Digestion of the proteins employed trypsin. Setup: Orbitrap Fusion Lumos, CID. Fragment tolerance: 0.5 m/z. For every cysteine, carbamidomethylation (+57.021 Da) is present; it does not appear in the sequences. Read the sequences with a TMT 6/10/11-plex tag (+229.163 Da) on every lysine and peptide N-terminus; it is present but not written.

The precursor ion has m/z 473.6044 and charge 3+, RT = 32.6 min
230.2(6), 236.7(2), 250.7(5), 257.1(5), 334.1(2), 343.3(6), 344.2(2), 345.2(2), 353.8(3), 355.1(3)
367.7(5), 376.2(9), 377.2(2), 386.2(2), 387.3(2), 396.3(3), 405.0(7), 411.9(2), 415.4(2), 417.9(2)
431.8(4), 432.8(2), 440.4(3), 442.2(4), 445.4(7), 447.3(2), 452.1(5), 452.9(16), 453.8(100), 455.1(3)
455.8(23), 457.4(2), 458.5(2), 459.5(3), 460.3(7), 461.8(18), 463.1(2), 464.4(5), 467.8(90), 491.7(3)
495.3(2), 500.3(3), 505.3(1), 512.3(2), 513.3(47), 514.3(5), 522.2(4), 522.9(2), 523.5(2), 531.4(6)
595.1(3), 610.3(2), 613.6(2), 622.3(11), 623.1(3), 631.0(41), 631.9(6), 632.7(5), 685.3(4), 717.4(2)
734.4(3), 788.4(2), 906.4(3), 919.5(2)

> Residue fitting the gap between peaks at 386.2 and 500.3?
The gap comes to 114.1. The residue that fits is asparagine (N), residue mass 114.0.

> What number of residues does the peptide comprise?
Its length is 8 residues.

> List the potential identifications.
RNPHGDHK
Confidence: very high, 99%
Alternatives: none close

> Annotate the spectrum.
343.3 y4++, 367.7 b4++, 376.2 y1+, 377.2 y1+ M+1, 386.2 b1+, 396.3 b5++, 411.9 y5++, 453.8 b6++, 460.3 y6++, 467.8 precursor-H2O+++, 500.3 b2+, 513.3 y2+, 514.3 y2+ M+1, 522.2 b7++, 685.3 y4+, 734.4 b4+, 906.4 b6+, 919.5 y6+

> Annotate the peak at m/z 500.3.
Identity of m/z 500.3: b2+ - the first 2 residues (RN), charge 1+.

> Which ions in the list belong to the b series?
b1, b2, b4, b5, b6 and b7.

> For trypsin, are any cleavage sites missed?
Yes; the enzyme missed 1, after R1.